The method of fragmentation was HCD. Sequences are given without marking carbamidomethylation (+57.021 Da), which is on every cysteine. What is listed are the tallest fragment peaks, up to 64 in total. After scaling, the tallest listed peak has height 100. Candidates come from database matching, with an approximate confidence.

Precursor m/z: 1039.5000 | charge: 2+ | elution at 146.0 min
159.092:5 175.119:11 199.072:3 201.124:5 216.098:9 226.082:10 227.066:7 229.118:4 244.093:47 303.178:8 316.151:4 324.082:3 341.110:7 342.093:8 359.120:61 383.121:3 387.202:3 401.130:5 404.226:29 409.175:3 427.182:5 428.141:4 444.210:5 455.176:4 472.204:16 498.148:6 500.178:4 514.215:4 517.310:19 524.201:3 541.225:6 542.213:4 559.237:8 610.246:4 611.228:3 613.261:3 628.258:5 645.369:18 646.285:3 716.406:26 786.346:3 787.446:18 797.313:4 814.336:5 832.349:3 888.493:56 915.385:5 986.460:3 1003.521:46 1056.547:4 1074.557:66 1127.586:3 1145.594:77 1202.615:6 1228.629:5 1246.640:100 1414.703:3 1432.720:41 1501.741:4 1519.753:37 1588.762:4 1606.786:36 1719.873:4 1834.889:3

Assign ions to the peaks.
159.092 imm. W, 175.119 y1, 201.124 internal LS, 216.098 a2, 226.082 b2-H2O, 227.066 b2-NH3, 229.118 internal DL, 244.093 b2, 303.178 y2, 316.151 internal DLS, 341.110 b3-H2O, 342.093 b3-NH3, 359.120 b3, 387.202 y3-NH3, 404.226 y3, 444.210 a4, 455.176 b4-NH3, 472.204 b4, 517.310 y4, 541.225 b5-H2O, 542.213 b5-NH3, 559.237 b5, 628.258 b6-H2O, 645.369 y5, 716.406 y6, 787.446 y7, 814.336 b7-H2O, 832.349 b7, 888.493 y8, 915.385 b8-H2O, 1003.521 y9, 1056.547 y10-H2O, 1074.557 y10, 1127.586 y11-H2O, 1145.594 y11, 1228.629 y12-H2O, 1246.640 y12, 1414.703 y13-H2O, 1432.720 y13, 1501.741 y14-H2O, 1519.753 y14, 1588.762 y15-H2O, 1606.786 y15, 1719.873 y16, 1834.889 y17

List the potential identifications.
- NEDLSSWTAADTAAQITQR [99%]

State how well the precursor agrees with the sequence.
Theoretical m/z 1039.4929; mass error +6.8 ppm.

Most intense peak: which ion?
m/z 1246.640, ion y12, the last 12 residues (TAADTAAQITQR), charge 1+.

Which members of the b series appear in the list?
b2, b3, b4, b5 and b7.